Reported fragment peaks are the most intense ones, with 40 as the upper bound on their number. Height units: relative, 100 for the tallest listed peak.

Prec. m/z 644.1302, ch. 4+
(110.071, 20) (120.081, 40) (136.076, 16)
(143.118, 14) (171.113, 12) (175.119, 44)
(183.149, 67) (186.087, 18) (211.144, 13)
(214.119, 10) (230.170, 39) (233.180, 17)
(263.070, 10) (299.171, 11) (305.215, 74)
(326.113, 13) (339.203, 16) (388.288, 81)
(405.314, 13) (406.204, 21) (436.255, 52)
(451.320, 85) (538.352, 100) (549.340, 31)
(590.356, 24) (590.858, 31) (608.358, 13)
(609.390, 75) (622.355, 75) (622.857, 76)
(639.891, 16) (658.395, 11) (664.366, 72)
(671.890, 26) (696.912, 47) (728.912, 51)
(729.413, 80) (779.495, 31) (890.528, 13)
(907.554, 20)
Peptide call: [TMTpro]-MLDM[Oxidation]K[TMTpro]VNPIQGLASK[TMTpro]
Est. probability: 99%
Modifications: a TMTpro tag on the N-terminus, oxidation on M4, a TMTpro tag on K5 and a TMTpro tag on K15
Chemical formula: C95[13C]21H200N22[15N]6O31S2
Theoretical neutral mass: 2572.4902 Da
Intensity explained: 70%
Species: Homo sapiens
Measured neutral mass: 2572.492 Da
Order not fixed by the main ion series: M4-K5, P8-I9, G11-L12
Annotation:
451.320,y1
538.352,y2
609.390,y3
779.495,y5
907.554,y6
436.255,b1
549.340,b2
664.366,b3
622.355,b5^2
671.890,b6^2
728.912,b7^2
890.528,y6-17
143.118,internal GL-28
171.113,internal GL
183.149,internal PI-28
186.087,internal QG
211.144,internal PI
214.119,internal VN
263.070,internal DM[Oxidation]
299.171,internal IQG
339.203,internal PIQ
305.215,tag ion
622.857,b5^2 M+1
729.413,b7^2 M+1

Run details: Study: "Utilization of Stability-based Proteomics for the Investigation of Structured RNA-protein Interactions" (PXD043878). The material is from Homo sapiens. The peptides come from proteins digested with trypsin. Acquisition: HCD on Orbitrap Exploris 480.